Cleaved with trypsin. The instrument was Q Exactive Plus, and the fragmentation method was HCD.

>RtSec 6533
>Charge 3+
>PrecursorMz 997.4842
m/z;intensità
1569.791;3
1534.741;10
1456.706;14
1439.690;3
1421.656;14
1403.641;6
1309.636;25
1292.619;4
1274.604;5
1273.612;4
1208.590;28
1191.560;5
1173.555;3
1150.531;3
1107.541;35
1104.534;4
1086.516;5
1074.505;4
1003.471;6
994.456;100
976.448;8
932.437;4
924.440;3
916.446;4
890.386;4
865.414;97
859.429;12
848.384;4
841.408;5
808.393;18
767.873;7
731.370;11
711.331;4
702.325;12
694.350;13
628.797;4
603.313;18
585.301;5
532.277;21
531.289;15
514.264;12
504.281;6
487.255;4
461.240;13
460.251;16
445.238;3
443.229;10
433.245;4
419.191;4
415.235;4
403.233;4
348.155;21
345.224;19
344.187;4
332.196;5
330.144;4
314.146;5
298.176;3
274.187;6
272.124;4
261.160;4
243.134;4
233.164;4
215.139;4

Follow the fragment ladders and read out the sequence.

Given a precursor m/z of 997.4842 and a charge of 3+, the neutral mass equals 2989.431 Da.

y series, C-terminal residue first, counted from water plus a proton (19.018):
y2 274.187: +255.169 = a gap that could be R + V
y3 345.224: +71.037 = A
y4 460.251: +115.027 = D
y5 531.289: +71.038 = A
y6 694.350: +163.061 = Y
y7 808.393: +114.043 = N
y8 865.414: +57.021 = G
y9 994.456: +129.042 = E
y10 1107.541: +113.085 = L/I
y11 1208.590: +101.049 = T
y12 1309.636: +101.046 = T
y13 1456.706: +147.070 = F
y14 1569.791: +113.085 = L/I
From the last y ion to the intact peptide (MH+): 1420.65 = unidentified residues

From the N-terminus, the b series, with one proton (1.007) as its origin:
b(n) 348.155: +347.148 = unidentified residues
b(n) 461.240: +113.085 = L/I
b(n) 532.277: +71.037 = A
b(n) 603.313: +71.036 = A
b(n) 731.370: +128.057 = Q
b(n) 859.429: +128.059 = Q
b(n) 916.446: +57.017 = G
b(n) 1104.534: +188.088 = a gap that could be S + T
b(n) 1191.560: +87.026 = S
b(n) 1292.619: +101.059 = T
b(n) 1421.656: +129.037 = E
b(n) 1534.741: +113.085 = L/I

Together the steps give [347.148 Da]LAAQQG[188.088 Da]STELFTTLEGNYADA[255.169 Da], with each open stretch written as its mass. L stands for leucine or isoleucine, which have the same mass.

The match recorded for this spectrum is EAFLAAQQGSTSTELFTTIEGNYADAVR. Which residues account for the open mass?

The gap of 347.148 is EAF, calculated 347.148.
The gap of 188.088 is ST, calculated 188.080.
The gap of 255.169 is VR, calculated 255.170.
Total: 2989.431 Da calculated, 2989.431 Da from the precursor.

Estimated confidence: 0.99
Peaks accounted for: 215.139 [int. TI] | 233.164 [int. FL-CO] | 243.134 [int. EL] | 261.160 [int. FL] | 274.187 [y2] | 314.146 [int. QQG] | 330.144 [b3-H2O] | 332.196 [int. AFL] | 345.224 [y3] | 348.155 [b3] | 403.233 [int. AFLA] | 433.245 [a4] | 443.229 [b4-H2O] | 460.251 [y4] | 461.240 [b4] | 504.281 [a5] | 514.264 [b5-H2O] | 531.289 [y5] | 532.277 [b5] | 585.301 [b6-H2O] | 603.313 [b6] | 694.350 [y6] | 731.370 [b7] | 808.393 [y7] | 848.384 [y8-NH3] | 859.429 [b8] | 865.414 [y8] | 916.446 [b9] | 976.448 [y9-H2O] | 994.456 [y9] | 1086.516 [b11-H2O] | 1104.534 [b11] | 1107.541 [y10] | 1173.555 [b12-H2O] | 1191.560 [b12] | 1208.590 [y11] | 1274.604 [b13-H2O] | 1292.619 [b13] | 1309.636 [y12] | 1403.641 [b14-H2O] | 1421.656 [b14] | 1439.690 [y13-NH3] | 1456.706 [y13] | 1534.741 [b15] | 1569.791 [y14]